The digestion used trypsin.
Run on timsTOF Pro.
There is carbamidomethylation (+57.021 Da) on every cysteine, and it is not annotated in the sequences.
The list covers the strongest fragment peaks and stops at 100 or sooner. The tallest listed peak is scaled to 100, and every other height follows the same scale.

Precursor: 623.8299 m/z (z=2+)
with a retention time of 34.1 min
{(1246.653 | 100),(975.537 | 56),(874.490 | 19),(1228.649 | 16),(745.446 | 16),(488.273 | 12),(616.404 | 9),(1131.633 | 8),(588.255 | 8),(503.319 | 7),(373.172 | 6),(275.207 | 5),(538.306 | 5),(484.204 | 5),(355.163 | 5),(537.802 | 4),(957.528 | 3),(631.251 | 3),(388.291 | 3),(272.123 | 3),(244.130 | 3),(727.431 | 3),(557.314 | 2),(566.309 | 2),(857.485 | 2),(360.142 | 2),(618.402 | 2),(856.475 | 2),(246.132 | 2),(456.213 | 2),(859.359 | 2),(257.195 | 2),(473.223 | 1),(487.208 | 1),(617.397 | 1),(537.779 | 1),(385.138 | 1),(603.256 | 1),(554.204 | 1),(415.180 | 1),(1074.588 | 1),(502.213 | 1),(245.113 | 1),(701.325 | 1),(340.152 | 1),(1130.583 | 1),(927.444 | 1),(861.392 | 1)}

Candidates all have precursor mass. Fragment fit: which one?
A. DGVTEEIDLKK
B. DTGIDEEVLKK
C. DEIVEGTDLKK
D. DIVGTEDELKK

DGVTEEIDLKK, choice A.

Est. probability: 99%
Annotation:
mz,ion
275.207,y2+
388.291,y3+
503.319,y4+
616.404,y5+
745.446,y6+
874.490,y7+
975.537,y8+
488.273,y8++
1074.588,y9+
537.802,y9++
1131.633,y10+
566.309,y10++
272.123,b3+
373.172,b4+
502.213,b5+
631.251,b6+
859.359,b8+
257.195,y2-H2O+
727.431,y6-H2O+
856.475,y7-H2O+
957.528,y8-H2O+
557.314,y10-H2O++
355.163,b4-H2O+
484.204,b5-H2O+
244.130,a3+
1246.653,p+
360.142,int. TEE
473.223,int. TEEI
538.306,y9++ 13C